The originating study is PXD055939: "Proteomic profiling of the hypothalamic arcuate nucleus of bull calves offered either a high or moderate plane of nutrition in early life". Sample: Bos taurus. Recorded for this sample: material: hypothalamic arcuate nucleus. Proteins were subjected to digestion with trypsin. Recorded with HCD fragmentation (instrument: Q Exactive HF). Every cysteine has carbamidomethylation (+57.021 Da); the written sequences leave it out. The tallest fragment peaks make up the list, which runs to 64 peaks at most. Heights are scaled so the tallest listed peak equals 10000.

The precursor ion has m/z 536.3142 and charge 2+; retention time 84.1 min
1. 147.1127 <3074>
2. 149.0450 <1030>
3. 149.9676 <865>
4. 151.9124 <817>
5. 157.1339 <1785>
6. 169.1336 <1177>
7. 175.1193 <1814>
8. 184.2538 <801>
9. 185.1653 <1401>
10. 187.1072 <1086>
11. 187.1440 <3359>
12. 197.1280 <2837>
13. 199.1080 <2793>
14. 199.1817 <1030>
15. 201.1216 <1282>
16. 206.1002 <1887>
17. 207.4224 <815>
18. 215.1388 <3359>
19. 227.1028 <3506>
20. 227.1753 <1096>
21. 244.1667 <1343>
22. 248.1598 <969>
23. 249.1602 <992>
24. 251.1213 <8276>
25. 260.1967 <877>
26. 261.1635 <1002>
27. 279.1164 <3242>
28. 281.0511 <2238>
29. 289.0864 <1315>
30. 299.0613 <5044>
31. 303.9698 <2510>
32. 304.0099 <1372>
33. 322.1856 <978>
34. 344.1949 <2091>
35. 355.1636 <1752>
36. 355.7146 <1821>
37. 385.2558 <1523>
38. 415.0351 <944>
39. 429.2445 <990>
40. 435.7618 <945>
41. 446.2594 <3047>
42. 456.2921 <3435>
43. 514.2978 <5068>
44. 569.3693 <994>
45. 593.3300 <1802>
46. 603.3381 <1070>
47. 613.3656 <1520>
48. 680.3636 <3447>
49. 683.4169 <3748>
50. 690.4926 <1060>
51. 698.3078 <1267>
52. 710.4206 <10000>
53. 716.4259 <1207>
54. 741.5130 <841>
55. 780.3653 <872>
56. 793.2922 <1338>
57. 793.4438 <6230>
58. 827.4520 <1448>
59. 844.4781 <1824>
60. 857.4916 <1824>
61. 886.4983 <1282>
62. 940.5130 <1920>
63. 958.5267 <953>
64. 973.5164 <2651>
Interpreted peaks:
m/z 175.1193: y1
m/z 514.2978: y4
m/z 613.3656: y5
m/z 710.4206: y6
m/z 355.7146: y6²⁺
m/z 857.4916: y7
m/z 429.2445: y7²⁺
m/z 958.5267: y8
m/z 215.1388: b2
m/z 940.5130: y8-H2O
m/z 197.1280: b2-H2O
m/z 344.1949: b3-H2O
m/z 187.1440: a2
Possible identities:
1. LTFPVPLER (confidence 0.99)
Modified residues: none
Precursor mass error: +1.3 ppm
Bond coverage: 6 of 8
Protein match: Phosphatidylinositol transfer protein membrane associated 1 (PITPNM1, A0AAA9TJJ3)
Location: 1009-1017
Residues the ladder does not order: P6-E8
Apparently also in the isolation window: MFLSFPTTK (2+, m/z 536.28): y1 147.1127, y2 248.1598, b2 279.1164, y4 446.2594, y5 593.3300, y6 680.3636, y7 793.4438